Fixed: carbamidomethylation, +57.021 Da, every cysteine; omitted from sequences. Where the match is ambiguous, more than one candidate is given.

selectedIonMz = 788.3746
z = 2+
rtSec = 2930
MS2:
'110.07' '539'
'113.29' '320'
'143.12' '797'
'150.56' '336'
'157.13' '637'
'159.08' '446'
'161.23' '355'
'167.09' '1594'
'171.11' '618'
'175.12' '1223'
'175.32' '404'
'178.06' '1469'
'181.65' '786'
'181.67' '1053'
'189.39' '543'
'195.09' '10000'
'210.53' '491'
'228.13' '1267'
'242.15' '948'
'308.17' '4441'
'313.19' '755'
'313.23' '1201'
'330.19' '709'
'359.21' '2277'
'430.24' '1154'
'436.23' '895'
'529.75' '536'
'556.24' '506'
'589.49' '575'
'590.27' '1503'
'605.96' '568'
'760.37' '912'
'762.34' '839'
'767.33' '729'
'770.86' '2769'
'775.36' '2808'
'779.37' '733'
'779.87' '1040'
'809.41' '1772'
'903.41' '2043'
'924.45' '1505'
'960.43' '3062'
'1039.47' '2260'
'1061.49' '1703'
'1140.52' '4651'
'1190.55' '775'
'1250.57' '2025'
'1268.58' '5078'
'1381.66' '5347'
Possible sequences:
- GHLQTDDYQLTER, probability 0.99
Modified residues: none
Molecular formula: C66H102N20O25
Theoretical neutral mass: 1574.7325 Da
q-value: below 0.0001
Source protein: Possible carboxylase (Rv1722, P71980)
Residues: 451-463
Species: Mycobacterium tuberculosis
Measured neutral mass: 1574.735 Da
Residues the ladder does not order: G1-H2, Y8-E12
Interpreted peaks: 195.09 is b_2, 1381.66 is y_11, 1268.58 is y_10, 1140.52 is y_9, 308.17 is b_3, 1039.47 is y_8, 1250.57 is y_10-H2O, 809.41 is y_6, 167.09 is a_2, 924.45 is y_7, 175.12 is y_1, 779.87 is parent-NH3 2+, 242.15 is internal LQ, 436.23 is b_4, 779.37 is parent-H2O 2+, 767.33 is b_7, 110.07 is immonium H

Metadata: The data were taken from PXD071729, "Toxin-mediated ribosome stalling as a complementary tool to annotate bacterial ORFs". This sample is of Mycobacterium tuberculosis H37Rv origin. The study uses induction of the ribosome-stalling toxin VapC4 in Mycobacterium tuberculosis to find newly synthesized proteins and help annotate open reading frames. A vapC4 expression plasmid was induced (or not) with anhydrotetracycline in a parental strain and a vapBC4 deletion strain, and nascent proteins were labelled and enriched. Enzymatic digestion was performed using trypsin. The peptides were measured on Orbitrap Eclipse.